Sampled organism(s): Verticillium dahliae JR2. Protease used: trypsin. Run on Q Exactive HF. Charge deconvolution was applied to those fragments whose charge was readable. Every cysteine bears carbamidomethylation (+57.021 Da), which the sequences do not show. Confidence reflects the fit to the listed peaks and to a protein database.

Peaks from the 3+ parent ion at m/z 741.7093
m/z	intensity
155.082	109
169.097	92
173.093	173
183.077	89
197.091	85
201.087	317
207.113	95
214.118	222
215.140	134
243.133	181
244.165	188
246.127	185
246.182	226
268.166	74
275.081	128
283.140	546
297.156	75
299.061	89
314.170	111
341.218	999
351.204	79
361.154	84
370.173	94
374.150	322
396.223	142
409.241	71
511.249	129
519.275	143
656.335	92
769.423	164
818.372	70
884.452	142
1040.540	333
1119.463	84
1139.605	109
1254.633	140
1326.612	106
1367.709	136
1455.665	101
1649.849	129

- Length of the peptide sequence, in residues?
  It has 21 residues.

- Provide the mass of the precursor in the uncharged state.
  It is 2222.106 Da, since (m/z − 1.00728) × 3 gives that value.

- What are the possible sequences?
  {"VNCISPGQIDVGVDLHGTDVK": "99%"}

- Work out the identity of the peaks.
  {"y2": 246.182, "y5": 519.275, "y6": 656.335, "y7": 769.423, "y8": 884.452, "y10": 1040.540, "y11": 1139.605, "y12": 1254.633, "y13": 1367.709, "y16": 1649.849, "b2": 214.118, "b3": 374.150, "b2-NH3": 197.091, "PGQ internal": 283.140, "CIS internal": 361.154, "SPGQ internal": 370.173, "PGQI internal": 396.223, "PGQID internal": 511.249}

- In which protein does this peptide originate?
  Peroxisomal trans-2-enoyl-CoA reductase (BJF96_g2163, A0AA44WPJ5), residues 607 to 627; number of other genes with the same peptide: 1.